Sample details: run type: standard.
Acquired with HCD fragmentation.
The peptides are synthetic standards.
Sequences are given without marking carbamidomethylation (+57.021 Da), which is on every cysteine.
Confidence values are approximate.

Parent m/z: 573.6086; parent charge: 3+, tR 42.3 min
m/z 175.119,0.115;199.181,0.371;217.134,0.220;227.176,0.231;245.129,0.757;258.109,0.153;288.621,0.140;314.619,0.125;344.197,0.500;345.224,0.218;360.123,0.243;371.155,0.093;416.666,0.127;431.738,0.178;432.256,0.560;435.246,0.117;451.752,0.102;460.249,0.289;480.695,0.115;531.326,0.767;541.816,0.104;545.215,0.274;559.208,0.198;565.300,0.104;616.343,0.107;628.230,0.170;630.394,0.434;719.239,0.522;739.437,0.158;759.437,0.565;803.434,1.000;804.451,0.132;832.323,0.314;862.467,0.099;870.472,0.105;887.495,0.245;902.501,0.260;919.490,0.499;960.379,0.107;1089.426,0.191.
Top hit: HNCFCIQEVVSGLR
Estimated confidence: 0.99
Lower-ranked matches: none
Precursor error: +0.7 ppm
Bonds covered: 9 of 13
Observed mass: 1717.804 Da
Residues whose order the peaks leave open: H1-F4, G12-L13
Fragment assignments:
m/z 175.119,0.115 y1;199.181,0.371 ?;217.134,0.220 ?;227.176,0.231 ?;245.129,0.757 ?;258.109,0.153 int. QE;288.621,0.140 ?;314.619,0.125 ?;344.197,0.500 ?;345.224,0.218 y3;360.123,0.243 b5²⁺;371.155,0.093 ?;416.666,0.127 b6²⁺;431.738,0.178 ?;432.256,0.560 y4;435.246,0.117 y8-H2O²⁺;451.752,0.102 ?;460.249,0.289 ?;480.695,0.115 b7²⁺;531.326,0.767 y5;541.816,0.104 ?;545.215,0.274 b8²⁺;559.208,0.198 b4;565.300,0.104 ?;616.343,0.107 ?;628.230,0.170 ?;630.394,0.434 y6;719.239,0.522 b5;739.437,0.158 ?;759.437,0.565 y7;803.434,1.000 ?;804.451,0.132 ?;832.323,0.314 b6;862.467,0.099 ?;870.472,0.105 y8-NH3;887.495,0.245 y8;902.501,0.260 ?;919.490,0.499 ?;960.379,0.107 b7;1089.426,0.191 b8.